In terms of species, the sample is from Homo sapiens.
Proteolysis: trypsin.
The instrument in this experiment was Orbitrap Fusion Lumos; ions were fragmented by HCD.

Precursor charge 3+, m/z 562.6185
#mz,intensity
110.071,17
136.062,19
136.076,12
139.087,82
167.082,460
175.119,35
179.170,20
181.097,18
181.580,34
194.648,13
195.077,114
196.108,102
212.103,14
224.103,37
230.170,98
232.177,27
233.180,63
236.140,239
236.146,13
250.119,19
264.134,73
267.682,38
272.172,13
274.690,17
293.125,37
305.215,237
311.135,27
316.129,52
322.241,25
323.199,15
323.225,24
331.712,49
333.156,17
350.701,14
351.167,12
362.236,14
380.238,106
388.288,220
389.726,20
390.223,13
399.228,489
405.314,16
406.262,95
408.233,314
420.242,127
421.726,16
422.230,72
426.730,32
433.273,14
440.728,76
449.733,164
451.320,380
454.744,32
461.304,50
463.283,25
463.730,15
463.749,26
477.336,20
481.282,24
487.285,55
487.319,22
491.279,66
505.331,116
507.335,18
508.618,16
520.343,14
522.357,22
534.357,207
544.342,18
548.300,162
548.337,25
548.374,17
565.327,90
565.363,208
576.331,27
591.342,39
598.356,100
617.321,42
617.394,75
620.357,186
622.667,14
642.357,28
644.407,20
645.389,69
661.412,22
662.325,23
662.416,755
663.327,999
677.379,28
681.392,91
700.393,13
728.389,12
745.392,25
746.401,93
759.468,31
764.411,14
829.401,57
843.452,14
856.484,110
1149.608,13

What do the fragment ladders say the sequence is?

Precursor m/z 562.6185, charge 3+, neutral mass 1684.834 Da.

y series, reading in from the C-terminus, initial value water plus a proton (19.018):
y1 451.320: +432.302 = K(+304.21)
y2 565.363: +114.043 = N
y3 662.416: +97.053 = P
y4 759.468: +97.052 = P
Subtracting the last y ion from MH+: 926.37 = a gap, not read here

b series, N-terminal end first, starting from the mass of a proton (1.007):
b1 420.242: +419.235 = D with the terminal +304.21
b2 491.279: +71.037 = A
b3 548.300: +57.021 = G
b4 663.327: +115.027 = D

b 663.327 plus y 759.468 differs from the neutral mass plus two protons by 264.05 = a gap, not read here

These singly charged ions give only part of the sequence: [+304.2071]-DAGD<gap 264.05>PPNK[+304.2071].

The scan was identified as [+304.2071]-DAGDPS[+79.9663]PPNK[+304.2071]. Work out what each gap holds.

264.05 Da is PS[+79.9663], whose residues add up to 264.051.
Calculated mass 1684.832 Da; observed 1684.834 Da.

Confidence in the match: secure
Peaks accounted for: cleaved tag at 305.215, y3-NH3++ at 323.199, y3++ at 331.712, y4++ at 380.238, b1 at 420.242, y1 at 451.320, a2 at 463.283, b2 at 491.279, b3 at 548.300, y2-NH3 at 548.337, y2 at 565.363, y3-H2O at 644.407, y3-NH3 at 645.389, y3 at 662.416, b4 at 663.327, y4 at 759.468, b6-H3PO4 at 829.401